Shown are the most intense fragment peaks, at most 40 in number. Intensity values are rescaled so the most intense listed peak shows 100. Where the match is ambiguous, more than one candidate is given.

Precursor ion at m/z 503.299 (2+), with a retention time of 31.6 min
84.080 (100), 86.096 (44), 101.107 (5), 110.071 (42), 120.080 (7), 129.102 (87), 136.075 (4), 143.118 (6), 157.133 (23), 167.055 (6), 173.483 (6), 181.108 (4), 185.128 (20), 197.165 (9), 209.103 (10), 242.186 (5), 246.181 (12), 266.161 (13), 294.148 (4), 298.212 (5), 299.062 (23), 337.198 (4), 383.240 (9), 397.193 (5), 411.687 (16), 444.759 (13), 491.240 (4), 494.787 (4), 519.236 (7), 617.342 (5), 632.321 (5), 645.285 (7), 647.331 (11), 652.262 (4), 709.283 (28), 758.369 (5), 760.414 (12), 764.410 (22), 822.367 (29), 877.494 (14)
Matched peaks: imm(K-NH3) 84.080 | imm(L/I) 86.096 | a1 101.107 | imm(H) 110.071 | imm(F) 120.080 | imm(Y) 136.075 | b2 242.186 | y2 246.181 | internal AHK 337.198 | y3 383.240 | b7++ 444.759 | precursor-NH3++ 494.787 | internal FYAH 519.236 | y5 617.342 | b6 760.414 | y6 764.410 | y7 877.494
What it could be:
#1 KLFYAHKV, 0.99
Chemical formula: C50H76N12O10 | Theoretical neutral mass: 1004.5807 Da | Cleavages seen: 6 of 7 | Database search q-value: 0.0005 | Neutral mass: 1004.583 Da
Probably mixed in: ALLGDNEKM[Oxidation] (2+, m/z 503.75): b2 185.128 | y2 294.148 | b3 298.212 | y5 652.262 | y6 709.283 | y7 822.367

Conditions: Source organism: Homo sapiens. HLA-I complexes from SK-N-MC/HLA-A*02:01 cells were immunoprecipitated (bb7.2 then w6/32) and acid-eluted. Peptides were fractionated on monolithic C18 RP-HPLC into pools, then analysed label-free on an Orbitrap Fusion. Experimental condition: run type: fraction series; strain: SK-N-MC expressing HLA-A*02:01; material: cells; health: Ewing sarcoma; treatment: interferon gamma; dose: 100 IU/mL; time: 24 h; extract: HLA class I peptides (bb7.2 immunoprecipitation); fraction: 6. Which protease was used? None; the peptides were measured undigested. Fragmentation was carried out by HCD, with Orbitrap Fusion as the instrument.